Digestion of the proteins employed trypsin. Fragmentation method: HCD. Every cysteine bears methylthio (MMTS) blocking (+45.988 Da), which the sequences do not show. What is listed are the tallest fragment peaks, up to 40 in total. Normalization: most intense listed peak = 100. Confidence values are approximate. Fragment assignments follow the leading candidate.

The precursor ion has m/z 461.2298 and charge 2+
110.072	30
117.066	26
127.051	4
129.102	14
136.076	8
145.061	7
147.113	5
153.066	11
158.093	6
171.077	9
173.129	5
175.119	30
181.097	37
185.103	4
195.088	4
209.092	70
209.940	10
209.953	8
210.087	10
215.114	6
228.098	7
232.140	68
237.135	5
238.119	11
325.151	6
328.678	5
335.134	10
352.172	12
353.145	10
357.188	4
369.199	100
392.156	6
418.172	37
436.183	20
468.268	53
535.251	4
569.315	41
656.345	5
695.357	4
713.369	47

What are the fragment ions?
175.119 y1 +R
232.140 y2 +G
369.199 y3 +H
468.268 y4 +V
569.315 y5 +T
656.345 y6 +S
328.678 y6++
713.369 y7 +G
357.188 y7++
209.092 b2 +(-17.03)-QP
353.145 b4 +GS
158.093 y1-NH3
215.114 y2-NH3
352.172 y3-NH3
695.357 y7-H2O
335.134 b4-H2O
436.183 b5-H2O
535.251 b6-H2O
181.097 a2
238.119 a3
325.151 a4
117.066 int(GS-CO)
127.051 int(GS-H2O)
145.061 int(GS)
195.088 int(HG)
237.135 int(VH)
110.072 immonium H

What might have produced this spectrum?
(-17.03)-QPGSTVHGR
Match probability: 99%

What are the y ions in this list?
y1, y2, y3, y4, y5, y6 and y7.

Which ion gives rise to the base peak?
The annotation at m/z 369.199 is y3, which stands for the last 3 residues (HGR), charge 1+.